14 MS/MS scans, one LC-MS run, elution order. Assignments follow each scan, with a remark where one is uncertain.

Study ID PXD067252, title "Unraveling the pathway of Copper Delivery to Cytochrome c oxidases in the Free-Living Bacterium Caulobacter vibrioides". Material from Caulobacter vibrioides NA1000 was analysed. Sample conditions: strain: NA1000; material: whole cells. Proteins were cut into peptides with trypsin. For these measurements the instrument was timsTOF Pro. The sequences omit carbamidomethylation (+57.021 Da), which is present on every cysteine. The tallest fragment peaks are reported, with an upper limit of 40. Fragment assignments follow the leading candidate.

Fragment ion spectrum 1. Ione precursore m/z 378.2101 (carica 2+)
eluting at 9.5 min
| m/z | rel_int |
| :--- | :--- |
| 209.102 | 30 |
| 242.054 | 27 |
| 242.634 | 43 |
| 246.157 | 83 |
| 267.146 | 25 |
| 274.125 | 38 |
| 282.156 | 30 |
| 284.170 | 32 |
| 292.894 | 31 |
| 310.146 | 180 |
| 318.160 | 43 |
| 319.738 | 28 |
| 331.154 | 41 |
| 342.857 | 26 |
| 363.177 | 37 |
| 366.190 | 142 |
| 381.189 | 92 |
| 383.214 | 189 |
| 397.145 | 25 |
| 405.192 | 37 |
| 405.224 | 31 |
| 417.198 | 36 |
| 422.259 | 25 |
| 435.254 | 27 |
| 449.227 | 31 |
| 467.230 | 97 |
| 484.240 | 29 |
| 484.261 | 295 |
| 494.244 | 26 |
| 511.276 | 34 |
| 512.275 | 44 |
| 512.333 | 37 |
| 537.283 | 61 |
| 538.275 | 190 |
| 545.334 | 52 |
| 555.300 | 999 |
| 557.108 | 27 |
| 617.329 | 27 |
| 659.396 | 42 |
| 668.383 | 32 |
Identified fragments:
  209.102 internal HA
  242.634 y(4)++
  246.157 y(2)
  366.190 y(3)-NH3
  381.189 internal ATHA
  383.214 y(3)
  467.230 y(4)-NH3
  484.261 y(4)
  537.283 y(5)-H2O
  538.275 y(5)-NH3
  555.300 y(5)
  668.383 y(6)
First choice: SLATHAR (confidence 99%)

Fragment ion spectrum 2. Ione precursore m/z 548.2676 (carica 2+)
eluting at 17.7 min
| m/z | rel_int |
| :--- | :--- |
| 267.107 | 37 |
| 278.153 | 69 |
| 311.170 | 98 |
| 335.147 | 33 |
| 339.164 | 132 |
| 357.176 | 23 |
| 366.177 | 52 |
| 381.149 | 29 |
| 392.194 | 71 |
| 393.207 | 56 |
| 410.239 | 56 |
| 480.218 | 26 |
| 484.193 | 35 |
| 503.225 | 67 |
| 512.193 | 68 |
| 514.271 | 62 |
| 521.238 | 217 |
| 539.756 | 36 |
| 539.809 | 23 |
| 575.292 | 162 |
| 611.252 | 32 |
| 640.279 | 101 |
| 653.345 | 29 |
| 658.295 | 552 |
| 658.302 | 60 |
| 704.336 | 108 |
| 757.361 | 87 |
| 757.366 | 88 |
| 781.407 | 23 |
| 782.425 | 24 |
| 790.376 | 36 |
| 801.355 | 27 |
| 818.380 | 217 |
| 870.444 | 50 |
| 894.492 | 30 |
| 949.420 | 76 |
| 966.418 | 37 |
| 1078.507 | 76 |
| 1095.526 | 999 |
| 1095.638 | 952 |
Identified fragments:
  267.107 internal HE
  278.153 y(2)
  311.170 a(3)
  339.164 b(3)
  366.177 internal VHE
  381.149 internal HEN
  392.194 y(3)
  480.218 internal VHEN
  503.225 y(4)-H2O
  512.193 internal HENM
  521.238 y(4)
  539.756 precursor-NH3++
  575.292 b(5)
  640.279 y(5)-H2O
  658.295 y(5)
  704.336 b(6)
  757.366 y(6)
  801.355 b(7)-NH3
  818.380 b(7)
  870.444 y(7)
  949.420 b(8)
  1095.526 precursor
First choice: (-18.01)-ENLVHENMK (confidence 75%)

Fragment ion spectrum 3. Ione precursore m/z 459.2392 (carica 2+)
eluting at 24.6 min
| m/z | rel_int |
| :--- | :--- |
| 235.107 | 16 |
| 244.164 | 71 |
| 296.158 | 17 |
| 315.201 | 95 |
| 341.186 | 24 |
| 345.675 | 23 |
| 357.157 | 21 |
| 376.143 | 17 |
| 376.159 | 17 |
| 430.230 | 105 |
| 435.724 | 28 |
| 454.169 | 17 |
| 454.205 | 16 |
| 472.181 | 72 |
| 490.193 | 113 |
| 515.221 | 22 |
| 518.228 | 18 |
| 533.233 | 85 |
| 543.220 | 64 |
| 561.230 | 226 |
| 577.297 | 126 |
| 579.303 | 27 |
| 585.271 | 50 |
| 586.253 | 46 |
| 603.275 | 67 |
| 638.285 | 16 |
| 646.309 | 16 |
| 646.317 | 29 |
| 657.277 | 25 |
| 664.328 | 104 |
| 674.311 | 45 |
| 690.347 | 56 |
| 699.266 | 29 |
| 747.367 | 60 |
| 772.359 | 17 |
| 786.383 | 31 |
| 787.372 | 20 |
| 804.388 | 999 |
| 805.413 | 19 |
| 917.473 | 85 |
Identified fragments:
  235.107 internal SF
  244.164 y(2)
  315.201 y(3)
  341.186 b(4)
  430.230 y(4)
  577.297 y(5)
  585.271 b(6)-H2O
  603.275 b(6)
  646.317 y(6)-H2O
  664.328 y(6)
  674.311 b(7)
  747.367 y(7)
  786.383 y(8)-H2O
  804.388 y(8)
  917.473 precursor
First choice: LGT(-18.01)SFDAPK (confidence 85%)

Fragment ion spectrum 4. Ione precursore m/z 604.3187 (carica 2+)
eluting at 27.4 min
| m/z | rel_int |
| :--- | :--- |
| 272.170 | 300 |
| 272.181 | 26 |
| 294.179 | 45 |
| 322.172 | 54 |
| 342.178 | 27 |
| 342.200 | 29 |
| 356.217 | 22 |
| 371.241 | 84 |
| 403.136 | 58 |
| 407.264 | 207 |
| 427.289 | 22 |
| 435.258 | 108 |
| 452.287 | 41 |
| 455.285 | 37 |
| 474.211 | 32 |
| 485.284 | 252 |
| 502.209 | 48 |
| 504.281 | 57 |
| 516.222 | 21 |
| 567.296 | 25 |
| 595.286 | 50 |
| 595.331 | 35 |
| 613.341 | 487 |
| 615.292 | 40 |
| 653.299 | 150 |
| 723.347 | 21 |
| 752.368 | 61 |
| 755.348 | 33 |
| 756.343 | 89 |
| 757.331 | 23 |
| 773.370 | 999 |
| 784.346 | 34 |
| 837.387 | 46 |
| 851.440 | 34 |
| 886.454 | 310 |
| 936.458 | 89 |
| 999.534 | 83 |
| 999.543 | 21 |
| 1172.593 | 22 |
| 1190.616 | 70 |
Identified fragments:
  272.170 y(2)
  294.179 a(3)
  322.172 b(3)
  342.178 internal QNV
  371.241 y(3)
  403.136 internal CQN
  407.264 a(4)
  435.258 b(4)
  485.284 y(4)
  502.209 internal CQNV
  516.222 internal ICQN
  567.296 a(5)
  595.286 b(5)
  613.341 y(5)
  723.347 b(6)
  756.343 y(6)-NH3
  773.370 y(6)
  837.387 b(7)
  886.454 y(7)
  936.458 b(8)
  999.543 y(8)
First choice: (-18.01)-EPIICQNVPR (confidence 75%)

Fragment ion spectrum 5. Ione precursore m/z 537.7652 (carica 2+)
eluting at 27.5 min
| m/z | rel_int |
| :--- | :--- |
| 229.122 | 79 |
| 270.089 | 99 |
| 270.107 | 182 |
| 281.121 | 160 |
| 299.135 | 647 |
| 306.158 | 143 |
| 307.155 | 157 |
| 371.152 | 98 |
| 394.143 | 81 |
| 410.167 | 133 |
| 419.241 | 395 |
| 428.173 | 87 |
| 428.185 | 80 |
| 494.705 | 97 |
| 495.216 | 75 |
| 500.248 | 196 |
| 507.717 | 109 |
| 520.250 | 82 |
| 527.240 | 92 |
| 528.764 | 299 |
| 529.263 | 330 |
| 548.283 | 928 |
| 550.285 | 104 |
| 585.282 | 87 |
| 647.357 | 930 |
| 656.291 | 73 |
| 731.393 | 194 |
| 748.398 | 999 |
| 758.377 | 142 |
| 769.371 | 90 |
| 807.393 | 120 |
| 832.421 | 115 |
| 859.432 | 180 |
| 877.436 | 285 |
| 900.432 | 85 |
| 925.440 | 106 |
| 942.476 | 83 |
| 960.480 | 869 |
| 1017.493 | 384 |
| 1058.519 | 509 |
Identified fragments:
  270.107 internal GT(-18.01)E
  306.158 y(2)
  371.152 internal GT(-18.01)ET
  410.167 b(5)-H2O
  419.241 y(3)
  428.173 b(5)
  500.248 y(9)-H2O++
  527.240 b(6)
  528.764 precursor-H2O++
  529.263 precursor-NH3++
  548.283 y(4)
  647.357 y(5)
  656.291 b(7)
  748.398 y(6)
  769.371 b(8)
  859.432 y(7)-H2O
  877.436 y(7)
  942.476 y(8)-H2O
  960.480 y(8)
  1017.493 y(9)
First choice: GGT(-18.01)ETVELMR (confidence 85%)

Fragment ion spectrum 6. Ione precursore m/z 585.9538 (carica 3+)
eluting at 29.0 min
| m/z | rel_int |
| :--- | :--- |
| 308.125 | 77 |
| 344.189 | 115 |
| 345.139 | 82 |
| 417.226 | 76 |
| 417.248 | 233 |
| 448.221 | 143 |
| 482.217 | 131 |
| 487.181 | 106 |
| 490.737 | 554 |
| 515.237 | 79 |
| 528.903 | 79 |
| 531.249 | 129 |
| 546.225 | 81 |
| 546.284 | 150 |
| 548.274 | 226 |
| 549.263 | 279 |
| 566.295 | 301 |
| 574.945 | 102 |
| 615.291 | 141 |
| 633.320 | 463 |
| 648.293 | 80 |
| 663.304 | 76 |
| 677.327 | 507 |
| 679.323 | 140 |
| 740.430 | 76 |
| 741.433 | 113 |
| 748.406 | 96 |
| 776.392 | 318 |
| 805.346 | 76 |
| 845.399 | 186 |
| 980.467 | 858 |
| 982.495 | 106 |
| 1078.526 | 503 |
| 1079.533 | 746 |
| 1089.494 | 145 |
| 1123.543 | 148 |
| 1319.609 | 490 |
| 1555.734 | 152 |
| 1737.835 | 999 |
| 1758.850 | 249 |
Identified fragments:
  345.139 internal DTQ
  417.248 y(3)
  448.221 b(4)
  482.217 y(8)-NH3++
  490.737 y(8)++
  531.249 b(5)-H2O
  546.284 y(4)
  549.263 b(5)
  633.320 y(5)
  677.327 b(6)
  776.392 b(7)
  980.467 y(8)
  1079.533 y(9)
  1123.543 b(10)
First choice: KGFDTQVYTT(-18.01)SEIER (confidence 45%) or KGFDTQVYT(-18.01)TSEIER (confidence 45%)

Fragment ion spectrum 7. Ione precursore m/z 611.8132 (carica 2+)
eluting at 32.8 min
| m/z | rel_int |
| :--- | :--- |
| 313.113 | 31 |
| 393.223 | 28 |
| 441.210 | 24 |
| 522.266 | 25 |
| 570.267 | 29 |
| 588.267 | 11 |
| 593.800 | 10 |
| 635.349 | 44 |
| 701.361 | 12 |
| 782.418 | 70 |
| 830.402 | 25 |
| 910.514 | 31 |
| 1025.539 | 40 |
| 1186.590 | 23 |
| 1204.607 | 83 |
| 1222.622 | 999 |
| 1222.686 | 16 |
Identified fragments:
  313.113 b(3)
  393.223 y(3)
  441.210 b(4)
  522.266 y(4)
  570.267 b(5)-H2O
  635.349 y(5)
  701.361 b(6)
  782.418 y(6)
  830.402 b(7)
  910.514 y(7)
  1025.539 y(8)
  1222.622 precursor
First choice: QS(-18.01)DKFLEAFR (confidence 85%)

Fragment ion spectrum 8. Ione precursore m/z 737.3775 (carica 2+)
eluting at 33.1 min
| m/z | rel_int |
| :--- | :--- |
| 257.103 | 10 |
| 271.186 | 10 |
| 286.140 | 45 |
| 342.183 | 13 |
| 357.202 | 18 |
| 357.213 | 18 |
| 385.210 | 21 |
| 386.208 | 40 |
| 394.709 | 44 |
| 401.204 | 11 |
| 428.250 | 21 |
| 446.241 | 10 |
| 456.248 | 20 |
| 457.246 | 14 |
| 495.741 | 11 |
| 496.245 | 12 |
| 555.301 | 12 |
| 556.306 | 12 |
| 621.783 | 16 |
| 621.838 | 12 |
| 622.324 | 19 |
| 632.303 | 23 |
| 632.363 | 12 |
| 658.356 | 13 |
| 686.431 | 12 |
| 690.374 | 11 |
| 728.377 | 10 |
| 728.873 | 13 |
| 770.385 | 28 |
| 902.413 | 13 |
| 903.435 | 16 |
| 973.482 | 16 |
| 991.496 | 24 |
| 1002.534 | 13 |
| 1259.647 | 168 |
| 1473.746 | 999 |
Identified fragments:
  286.140 b(3)
  357.213 a(4)
  385.210 b(4)
  394.709 y(7)++
  446.241 y(3)
  495.741 y(9)++
  496.245 y(9)++ 13C
  632.303 y(5)
  728.377 precursor-H2O++
  728.873 precursor-NH3++
  770.385 y(7)-H2O
  902.413 y(8)-NH3
  1259.647 y(12)
  1473.746 precursor
First choice: VDAVVAMGVADRDR (confidence 99%)

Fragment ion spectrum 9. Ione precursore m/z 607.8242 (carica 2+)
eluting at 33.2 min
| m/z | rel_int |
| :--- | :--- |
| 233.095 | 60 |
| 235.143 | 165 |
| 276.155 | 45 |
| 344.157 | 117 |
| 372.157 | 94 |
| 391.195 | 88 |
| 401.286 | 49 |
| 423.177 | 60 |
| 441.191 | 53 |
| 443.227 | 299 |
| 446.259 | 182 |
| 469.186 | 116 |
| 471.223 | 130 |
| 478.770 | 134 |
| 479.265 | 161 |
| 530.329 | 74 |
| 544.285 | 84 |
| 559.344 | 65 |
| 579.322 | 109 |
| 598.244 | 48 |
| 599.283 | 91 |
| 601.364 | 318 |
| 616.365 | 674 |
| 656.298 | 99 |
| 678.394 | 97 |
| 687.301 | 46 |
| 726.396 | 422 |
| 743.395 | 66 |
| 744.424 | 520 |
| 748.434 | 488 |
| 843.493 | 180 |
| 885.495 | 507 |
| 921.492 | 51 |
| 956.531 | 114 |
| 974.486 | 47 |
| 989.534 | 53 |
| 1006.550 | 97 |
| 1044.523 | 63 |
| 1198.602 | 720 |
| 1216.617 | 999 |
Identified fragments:
  276.155 y(2)
  344.157 a(3)
  372.157 b(3)
  391.195 internal YVQ
  443.227 a(4)
  446.259 y(4)
  471.223 b(4)
  559.344 y(5)
  599.283 b(5)
  616.365 y(6)
  656.298 b(6)
  744.424 y(7)
  843.493 y(8)
  921.492 b(9)-H2O
  989.534 y(9)-NH3
  1006.550 y(9)
First choice: (-18.01)-EPYVQGLGLEK (confidence 75%)

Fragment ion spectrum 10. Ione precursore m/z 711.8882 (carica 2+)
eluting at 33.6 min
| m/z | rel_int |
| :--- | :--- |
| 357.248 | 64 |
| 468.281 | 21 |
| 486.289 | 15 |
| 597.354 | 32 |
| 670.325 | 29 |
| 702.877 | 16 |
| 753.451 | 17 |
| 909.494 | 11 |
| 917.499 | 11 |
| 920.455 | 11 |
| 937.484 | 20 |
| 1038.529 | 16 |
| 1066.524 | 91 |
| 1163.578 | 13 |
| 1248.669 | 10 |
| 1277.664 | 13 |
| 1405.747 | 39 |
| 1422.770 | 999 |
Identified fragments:
  357.248 y(3)
  468.281 y(4)-H2O
  486.289 y(4)
  597.354 y(11)++
  670.325 b(6)
  702.877 precursor-H2O++
  753.451 y(7)
  909.494 a(9)
  920.455 b(9)-NH3
  937.484 b(9)
  1038.529 a(10)
  1066.524 b(10)
  1163.578 b(11)
  1422.770 precursor
First choice: NDNGLRPAVEPLK (confidence 90%)

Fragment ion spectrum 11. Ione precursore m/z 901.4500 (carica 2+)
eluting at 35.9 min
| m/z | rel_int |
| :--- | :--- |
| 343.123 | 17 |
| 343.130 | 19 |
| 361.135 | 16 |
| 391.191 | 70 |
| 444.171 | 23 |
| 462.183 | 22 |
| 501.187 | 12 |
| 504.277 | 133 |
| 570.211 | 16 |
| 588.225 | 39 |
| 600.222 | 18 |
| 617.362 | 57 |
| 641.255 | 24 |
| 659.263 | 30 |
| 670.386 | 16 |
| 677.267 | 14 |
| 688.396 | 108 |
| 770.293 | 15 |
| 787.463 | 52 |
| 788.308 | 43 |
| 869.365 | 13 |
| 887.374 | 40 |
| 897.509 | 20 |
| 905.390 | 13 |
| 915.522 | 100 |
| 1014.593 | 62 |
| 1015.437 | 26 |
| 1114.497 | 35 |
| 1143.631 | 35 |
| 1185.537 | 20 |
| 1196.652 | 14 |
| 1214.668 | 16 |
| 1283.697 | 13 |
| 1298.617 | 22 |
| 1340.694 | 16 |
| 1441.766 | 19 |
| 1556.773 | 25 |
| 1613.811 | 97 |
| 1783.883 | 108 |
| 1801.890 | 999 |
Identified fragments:
  343.123 b(4)-H2O
  361.135 b(4)
  391.191 y(3)
  444.171 b(5)-H2O
  462.183 b(5)
  501.187 b(6)-H2O
  504.277 y(4)
  570.211 b(7)-H2O
  588.225 b(7)
  617.362 y(5)
  641.255 b(8)-H2O
  659.263 b(8)
  670.386 y(6)-H2O
  688.396 y(6)
  770.293 b(9)-H2O
  787.463 y(7)
  788.308 b(9)
  869.365 b(10)-H2O
  887.374 b(10)
  897.509 y(8)-H2O
  915.522 y(8)
  1014.593 y(9)
  1015.437 b(11)
  1114.497 b(12)
  1143.631 y(10)
  1185.537 b(13)
  1196.652 y(11)-H2O
  1214.668 y(11)
  1283.697 y(12)
  1298.617 b(14)
  1441.766 y(14)
  1556.773 y(15)
  1613.811 y(16)
  1801.890 precursor
First choice: STGDTGS(-18.01)AEVQVAILSER (confidence 90%)

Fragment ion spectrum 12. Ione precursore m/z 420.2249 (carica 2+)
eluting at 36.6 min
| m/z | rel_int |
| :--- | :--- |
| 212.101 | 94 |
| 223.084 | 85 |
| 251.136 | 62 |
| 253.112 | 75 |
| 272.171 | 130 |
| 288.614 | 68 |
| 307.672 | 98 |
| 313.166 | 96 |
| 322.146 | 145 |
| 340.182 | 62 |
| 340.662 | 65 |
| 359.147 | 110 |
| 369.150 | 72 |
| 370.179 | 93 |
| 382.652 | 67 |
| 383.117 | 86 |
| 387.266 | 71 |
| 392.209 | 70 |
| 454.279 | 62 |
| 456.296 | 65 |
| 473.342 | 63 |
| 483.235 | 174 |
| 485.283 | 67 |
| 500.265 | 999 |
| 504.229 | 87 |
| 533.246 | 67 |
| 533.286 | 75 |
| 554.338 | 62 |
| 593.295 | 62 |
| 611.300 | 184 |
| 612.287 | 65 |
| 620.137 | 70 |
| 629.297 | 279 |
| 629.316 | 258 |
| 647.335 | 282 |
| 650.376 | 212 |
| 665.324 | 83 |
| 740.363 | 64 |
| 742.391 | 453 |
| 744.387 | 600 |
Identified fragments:
  272.171 y(2)
  340.182 b(3)
  483.235 y(4)-NH3
  500.265 y(4)
  611.300 y(5)-H2O
  612.287 y(5)-NH3
  629.316 y(5)
  647.335 b(6)-H2O
  665.324 b(6)
  742.391 y(6)
First choice: PLEPMPR (confidence 98%)

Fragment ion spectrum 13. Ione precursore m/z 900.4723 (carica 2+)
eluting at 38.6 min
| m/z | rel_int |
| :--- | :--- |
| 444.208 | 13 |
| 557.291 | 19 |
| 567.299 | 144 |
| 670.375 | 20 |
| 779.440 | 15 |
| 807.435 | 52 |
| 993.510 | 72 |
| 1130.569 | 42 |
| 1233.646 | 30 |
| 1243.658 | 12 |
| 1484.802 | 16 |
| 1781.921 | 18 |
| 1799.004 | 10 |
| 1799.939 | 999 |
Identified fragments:
  444.208 b(4)
  557.291 b(5)
  567.299 y(5)
  670.375 b(6)
  779.440 a(7)
  807.435 b(7)
  993.510 y(9)
  1130.569 y(10)
  1233.646 b(11)
  1243.658 y(11)
  1484.802 y(13)
  1799.939 precursor
First choice: SLDQLLHPTIDPSAHR (confidence 90%)

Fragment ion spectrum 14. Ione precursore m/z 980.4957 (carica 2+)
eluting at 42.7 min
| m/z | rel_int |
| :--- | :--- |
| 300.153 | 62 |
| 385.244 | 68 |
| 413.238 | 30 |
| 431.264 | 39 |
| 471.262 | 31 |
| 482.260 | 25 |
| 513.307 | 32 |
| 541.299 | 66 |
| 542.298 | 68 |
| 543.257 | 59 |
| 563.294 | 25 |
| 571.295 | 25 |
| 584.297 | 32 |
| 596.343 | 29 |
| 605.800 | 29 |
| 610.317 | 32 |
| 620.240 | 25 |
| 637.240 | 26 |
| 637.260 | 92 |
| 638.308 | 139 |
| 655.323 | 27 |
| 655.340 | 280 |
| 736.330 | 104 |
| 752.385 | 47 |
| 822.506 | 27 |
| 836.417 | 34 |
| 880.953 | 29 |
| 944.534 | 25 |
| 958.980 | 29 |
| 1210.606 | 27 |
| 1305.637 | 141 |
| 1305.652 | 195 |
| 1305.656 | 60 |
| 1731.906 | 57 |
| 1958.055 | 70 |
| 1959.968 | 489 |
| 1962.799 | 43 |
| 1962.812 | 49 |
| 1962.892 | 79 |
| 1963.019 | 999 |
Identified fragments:
  300.153 b(3)
  385.244 a(4)
  413.238 b(4)
  471.262 internal PPYL
  541.299 b(5)
  620.240 y(5)-NH3
  637.260 y(5)
  638.308 b(6)-NH3
  655.340 b(6)
  736.330 y(6)
  752.385 b(7)
  1305.652 y(11)
First choice: ALDLQNPPYLVVSDMER (confidence 90%)